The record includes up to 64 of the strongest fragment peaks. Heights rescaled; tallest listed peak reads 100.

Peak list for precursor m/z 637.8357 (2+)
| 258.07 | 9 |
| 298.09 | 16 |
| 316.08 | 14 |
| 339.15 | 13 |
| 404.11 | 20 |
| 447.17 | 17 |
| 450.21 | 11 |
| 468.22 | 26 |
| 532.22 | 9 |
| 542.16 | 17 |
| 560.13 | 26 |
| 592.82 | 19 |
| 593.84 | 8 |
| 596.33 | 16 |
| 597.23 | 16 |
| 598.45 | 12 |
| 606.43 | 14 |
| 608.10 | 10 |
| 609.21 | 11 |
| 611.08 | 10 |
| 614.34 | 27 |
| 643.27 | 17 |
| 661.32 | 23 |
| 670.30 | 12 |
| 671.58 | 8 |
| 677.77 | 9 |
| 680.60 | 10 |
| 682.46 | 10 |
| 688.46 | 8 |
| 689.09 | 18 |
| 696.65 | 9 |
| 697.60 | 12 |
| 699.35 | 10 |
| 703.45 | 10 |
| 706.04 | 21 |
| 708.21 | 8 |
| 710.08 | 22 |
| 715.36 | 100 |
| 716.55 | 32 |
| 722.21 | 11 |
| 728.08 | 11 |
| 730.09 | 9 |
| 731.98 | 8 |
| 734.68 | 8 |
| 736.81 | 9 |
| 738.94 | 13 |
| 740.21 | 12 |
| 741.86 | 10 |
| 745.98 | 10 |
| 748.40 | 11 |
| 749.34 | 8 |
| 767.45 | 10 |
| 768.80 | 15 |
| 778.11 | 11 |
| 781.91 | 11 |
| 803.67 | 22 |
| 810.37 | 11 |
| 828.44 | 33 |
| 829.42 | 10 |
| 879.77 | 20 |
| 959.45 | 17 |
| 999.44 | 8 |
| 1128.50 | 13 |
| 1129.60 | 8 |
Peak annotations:
ion	m/z
y3	404.11
y5	614.34
y6	715.36
y7	828.44
y8	959.45
b3	316.08
b4	447.17
b6	661.32
b9	999.44
b10	1128.50
y2-H2O	258.07
y5-H2O	596.33
y5-NH3	597.23
b3-H2O	298.09
b5-H2O	542.16
b6-H2O	643.27
y6 13C	716.55
y7 13C	829.42
b10 13C	1129.60
Call: DSIMLTPLKEQ (confidence 0.99)
Modified residues: none
Elemental formula: C55H95N13O19S
Calculated monoisotopic mass: 1273.6588 Da
Share of listed intensity explained: 43%
Bond coverage: 7 of 10
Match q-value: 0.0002
Protein match: Probable serine hydroxymethyltransferase, cytosolic (SPAC24C9.12c, O13972)
Location: 5-15
Precursor neutral mass: 1273.657 Da
Residues whose order the peaks leave open: D1-I3, P7-L8

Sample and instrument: Sample from Schizosaccharomyces pombe OY26. Experimental condition: strain: oy26; material: whole cell lysate; extract: in-gel digest with AspN. The digesting enzyme was Asp-N. Run on LTQ Orbitrap Elite, fragmented with CID. Fragment m/z values are accurate only to about 0.5.